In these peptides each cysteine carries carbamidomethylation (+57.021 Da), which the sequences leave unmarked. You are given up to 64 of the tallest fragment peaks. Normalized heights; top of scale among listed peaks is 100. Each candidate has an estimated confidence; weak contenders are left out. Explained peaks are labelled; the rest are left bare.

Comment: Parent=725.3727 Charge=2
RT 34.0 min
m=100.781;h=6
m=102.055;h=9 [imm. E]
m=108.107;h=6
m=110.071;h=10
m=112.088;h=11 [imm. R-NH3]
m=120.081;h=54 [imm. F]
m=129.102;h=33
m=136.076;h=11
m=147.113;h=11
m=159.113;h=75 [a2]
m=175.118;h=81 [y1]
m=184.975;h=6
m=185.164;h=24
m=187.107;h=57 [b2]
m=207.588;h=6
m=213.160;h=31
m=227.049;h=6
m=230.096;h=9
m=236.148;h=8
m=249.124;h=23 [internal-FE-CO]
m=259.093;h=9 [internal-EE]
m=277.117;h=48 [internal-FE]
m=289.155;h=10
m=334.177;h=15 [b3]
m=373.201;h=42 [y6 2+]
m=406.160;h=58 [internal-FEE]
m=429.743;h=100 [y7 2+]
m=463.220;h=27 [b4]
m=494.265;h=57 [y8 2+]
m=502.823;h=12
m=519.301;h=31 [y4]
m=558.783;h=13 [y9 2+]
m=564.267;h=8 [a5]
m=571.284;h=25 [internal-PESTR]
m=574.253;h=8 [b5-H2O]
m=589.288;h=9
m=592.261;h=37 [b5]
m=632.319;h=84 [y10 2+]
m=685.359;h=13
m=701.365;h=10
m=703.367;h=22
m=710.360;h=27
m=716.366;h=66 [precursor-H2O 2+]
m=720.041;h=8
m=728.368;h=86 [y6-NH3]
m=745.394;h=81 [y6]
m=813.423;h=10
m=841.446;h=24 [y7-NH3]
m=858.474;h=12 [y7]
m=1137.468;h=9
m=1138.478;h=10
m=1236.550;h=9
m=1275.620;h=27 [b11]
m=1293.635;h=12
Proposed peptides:
1) SVFEELPESTRR - almost certain, 99%

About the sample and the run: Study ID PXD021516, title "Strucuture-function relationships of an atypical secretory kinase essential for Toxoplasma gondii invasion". The sample material stems from Toxoplasma gondii GT1. The digest was prepared with trypsin. Data were collected on Q Exactive Plus.